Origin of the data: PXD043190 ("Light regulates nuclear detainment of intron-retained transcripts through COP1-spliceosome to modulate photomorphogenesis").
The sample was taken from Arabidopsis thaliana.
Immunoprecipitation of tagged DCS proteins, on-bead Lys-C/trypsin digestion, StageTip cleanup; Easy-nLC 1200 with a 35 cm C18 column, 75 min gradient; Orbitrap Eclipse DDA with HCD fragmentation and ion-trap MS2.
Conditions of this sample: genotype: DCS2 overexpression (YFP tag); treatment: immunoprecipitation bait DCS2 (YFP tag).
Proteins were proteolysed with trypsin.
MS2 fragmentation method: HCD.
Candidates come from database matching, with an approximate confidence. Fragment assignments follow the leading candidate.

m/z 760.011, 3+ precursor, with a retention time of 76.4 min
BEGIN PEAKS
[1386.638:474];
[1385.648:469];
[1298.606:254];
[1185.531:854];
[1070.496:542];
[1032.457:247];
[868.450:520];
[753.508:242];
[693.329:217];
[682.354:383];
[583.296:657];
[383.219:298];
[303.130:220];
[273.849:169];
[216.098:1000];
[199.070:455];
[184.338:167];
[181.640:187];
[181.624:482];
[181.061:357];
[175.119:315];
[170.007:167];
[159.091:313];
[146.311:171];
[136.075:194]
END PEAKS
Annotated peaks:
175.119 y1 +R
383.219 y3 +HA
583.296 y5 +AE
682.354 y6 +V
868.450 y7 +W
1070.496 y9 +SD
1185.531 y10 +D
1298.606 y11 +I
1385.648 y12 +S
693.329 y12^2
216.098 b2 +SQ
303.130 b3 +S
199.070 b2-NH3
159.091 immonium W
Leading candidate: SQSSESSSLSIDSDWVAEHAR, very strong
Modified residues: none | Formula: C93H144N28O39 | Cleavages seen: 11 of 20 | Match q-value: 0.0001 | Precursor neutral mass: 2277.011 Da